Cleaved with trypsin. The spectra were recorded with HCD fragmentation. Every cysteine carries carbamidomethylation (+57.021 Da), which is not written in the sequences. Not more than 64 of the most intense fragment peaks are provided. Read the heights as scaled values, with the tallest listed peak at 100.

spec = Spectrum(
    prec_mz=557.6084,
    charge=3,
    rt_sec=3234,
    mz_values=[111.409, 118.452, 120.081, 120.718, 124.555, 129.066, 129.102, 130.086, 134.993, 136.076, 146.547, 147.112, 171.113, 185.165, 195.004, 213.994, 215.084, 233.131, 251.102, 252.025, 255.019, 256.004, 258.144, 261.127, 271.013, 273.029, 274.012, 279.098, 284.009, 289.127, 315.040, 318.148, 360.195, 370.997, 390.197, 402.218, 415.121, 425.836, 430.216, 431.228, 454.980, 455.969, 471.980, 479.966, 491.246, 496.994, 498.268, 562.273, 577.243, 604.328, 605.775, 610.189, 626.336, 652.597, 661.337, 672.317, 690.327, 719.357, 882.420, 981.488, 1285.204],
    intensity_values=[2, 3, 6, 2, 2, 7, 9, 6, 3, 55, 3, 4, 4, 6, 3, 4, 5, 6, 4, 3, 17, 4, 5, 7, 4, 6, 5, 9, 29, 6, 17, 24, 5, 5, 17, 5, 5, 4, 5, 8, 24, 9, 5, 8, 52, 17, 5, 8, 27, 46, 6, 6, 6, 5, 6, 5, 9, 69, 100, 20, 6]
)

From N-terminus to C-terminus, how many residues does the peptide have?
15 residues.

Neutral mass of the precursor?
Take the m/z, subtract 1.00728, multiply what remains by 3, and you get 1669.803 Da.

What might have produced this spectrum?
1. GAMGIM(ox)LVYDITNEK (0.95)

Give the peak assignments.
b2 129.066
y1-H2O 129.102
y1-NH3 130.086
Imm-Y 136.076
y1 147.112
int GI 171.113
int IM(ox)-CO 233.131
int YD-CO 251.102
y2-H2O 258.144
int IM(ox) 261.127
int YD 279.098
int GIM(ox) 318.148
int M(ox)LV 360.195
y3 390.197
a5 402.218
b5 430.216
y4 491.246
b6 577.243
y5 604.328
b7-CH4SO 626.336
b7-H2O 672.317
b7 690.327
y6 719.357
y7 882.420
y8 981.488

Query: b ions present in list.
b2, b5, b6 and b7.

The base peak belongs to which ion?
The peak at m/z 882.420 is assigned to y7, which represents the last 7 residues (YDITNEK), charge 1+.

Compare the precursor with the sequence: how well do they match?
Computed m/z 557.6091, giving -1.3 ppm error.

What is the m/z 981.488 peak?
That peak, m/z 981.488, is y8: the last 8 residues (VYDITNEK), charge 1+.